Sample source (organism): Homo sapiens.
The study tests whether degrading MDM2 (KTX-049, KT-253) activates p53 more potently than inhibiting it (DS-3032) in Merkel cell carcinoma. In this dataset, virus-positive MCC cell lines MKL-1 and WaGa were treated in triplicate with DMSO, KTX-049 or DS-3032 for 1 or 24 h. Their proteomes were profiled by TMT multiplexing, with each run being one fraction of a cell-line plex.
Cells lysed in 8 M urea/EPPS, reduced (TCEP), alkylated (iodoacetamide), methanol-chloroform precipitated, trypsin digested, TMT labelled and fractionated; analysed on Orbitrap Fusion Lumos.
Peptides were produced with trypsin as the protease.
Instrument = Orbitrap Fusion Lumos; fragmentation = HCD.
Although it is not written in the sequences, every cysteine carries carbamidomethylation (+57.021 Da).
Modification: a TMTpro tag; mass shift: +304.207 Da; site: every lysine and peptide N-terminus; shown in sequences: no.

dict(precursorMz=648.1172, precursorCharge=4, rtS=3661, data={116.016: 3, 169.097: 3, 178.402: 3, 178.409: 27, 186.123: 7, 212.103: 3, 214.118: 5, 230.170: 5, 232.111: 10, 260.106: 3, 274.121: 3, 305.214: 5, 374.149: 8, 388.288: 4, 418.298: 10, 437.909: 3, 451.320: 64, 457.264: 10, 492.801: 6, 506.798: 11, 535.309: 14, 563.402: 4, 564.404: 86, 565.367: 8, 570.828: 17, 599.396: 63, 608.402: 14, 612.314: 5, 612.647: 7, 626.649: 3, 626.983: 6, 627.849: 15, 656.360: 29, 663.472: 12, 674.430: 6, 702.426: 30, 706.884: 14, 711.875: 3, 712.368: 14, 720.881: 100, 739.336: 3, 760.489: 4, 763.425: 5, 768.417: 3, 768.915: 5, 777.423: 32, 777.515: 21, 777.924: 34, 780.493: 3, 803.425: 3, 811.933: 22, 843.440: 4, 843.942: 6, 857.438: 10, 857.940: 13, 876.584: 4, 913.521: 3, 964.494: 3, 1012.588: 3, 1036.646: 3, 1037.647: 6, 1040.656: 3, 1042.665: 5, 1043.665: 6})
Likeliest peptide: IFHPNVGANGEICVNVLK
Estimated confidence: 0.99
Calculated monoisotopic mass: 2588.4394 Da | Error: +0.1 ppm | Intensity explained: 71% | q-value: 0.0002
Fragment matches: internal NV-CO 186.123; internal PN 212.103; internal NV 214.118; internal CV-CO 232.111; internal CV 260.106; internal IC 274.121; cleaved tag 305.214; internal CVN 374.149; b1 418.298; y1 451.320; b5^2 457.264; b6^2 506.798; b7^2 535.309; y2 564.404; b2 565.367; b8^2 570.828; b9^2 627.849; b10^2 656.360; y3 663.472; a3 674.430; b3 702.426; b11-H2O^2 711.875; b11-NH3^2 712.368; b11^2 720.881; y4-NH3 760.489; b12-H2O^2 768.417; b12-NH3^2 768.915; b12^2 777.423; y4 777.515; b12^2 iso1 777.924; b13^2 857.438; b13^2 iso1 857.940; y5 876.584; b5 913.521; b6 1012.588